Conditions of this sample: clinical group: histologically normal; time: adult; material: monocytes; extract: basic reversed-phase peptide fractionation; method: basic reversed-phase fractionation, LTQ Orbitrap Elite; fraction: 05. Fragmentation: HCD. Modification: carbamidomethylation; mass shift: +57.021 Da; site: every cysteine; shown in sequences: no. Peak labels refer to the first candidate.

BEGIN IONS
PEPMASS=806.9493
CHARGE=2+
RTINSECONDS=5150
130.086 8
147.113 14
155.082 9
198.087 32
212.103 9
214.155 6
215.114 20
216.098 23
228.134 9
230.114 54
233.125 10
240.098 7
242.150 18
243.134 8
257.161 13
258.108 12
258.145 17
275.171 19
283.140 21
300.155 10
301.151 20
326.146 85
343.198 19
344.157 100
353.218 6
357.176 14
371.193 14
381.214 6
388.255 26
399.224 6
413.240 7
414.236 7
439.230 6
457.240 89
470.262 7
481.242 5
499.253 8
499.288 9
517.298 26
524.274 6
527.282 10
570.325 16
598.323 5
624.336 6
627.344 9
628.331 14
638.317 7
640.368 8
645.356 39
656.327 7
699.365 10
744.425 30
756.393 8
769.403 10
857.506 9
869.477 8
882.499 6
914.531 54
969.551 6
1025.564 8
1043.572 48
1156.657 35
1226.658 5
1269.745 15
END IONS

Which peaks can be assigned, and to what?
- y1-NH3, 130.086
- y1, 147.113
- b2-H2O, 198.087
- int(TQ-H2O), 212.103
- int(QL-CO), 214.155
- b2, 216.098
- int(VQ), 228.134
- int(TQ), 230.114
- int(QE-H2O), 240.098
- int(QL), 242.150
- int(LE), 243.134
- y2-H2O, 257.161
- int(QE), 258.108
- y2-NH3, 258.145
- y2, 275.171
- int(LEG), 300.155
- b3-H2O, 326.146
- int(TQL), 343.198
- b3, 344.157
- int(VQE), 357.176
- int(QEL), 371.193
- y3, 388.255
- int(EGLV), 399.224
- int(LLEG), 413.240
- b4-H2O, 439.230
- b4, 457.240
- int(LVQE), 470.262
- int(QELQ), 499.253
- y4-H2O, 499.288
- y4, 517.298
- b5, 570.325
- y5-H2O, 627.344
- y5-NH3, 628.331
- y5, 645.356
- b6, 699.365
- y6, 744.425
- b7, 756.393
- y7, 857.506
- b8, 869.477
- y8, 914.531
- y9-H2O, 1025.564
- y9, 1043.572
- y10, 1156.657
- y11, 1269.745

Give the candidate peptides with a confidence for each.
[Carbamyl]-ATQLLEGLVQELQK, probability 0.99

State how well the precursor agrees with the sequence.
The expected m/z is 806.9489, making the error +0.5 ppm.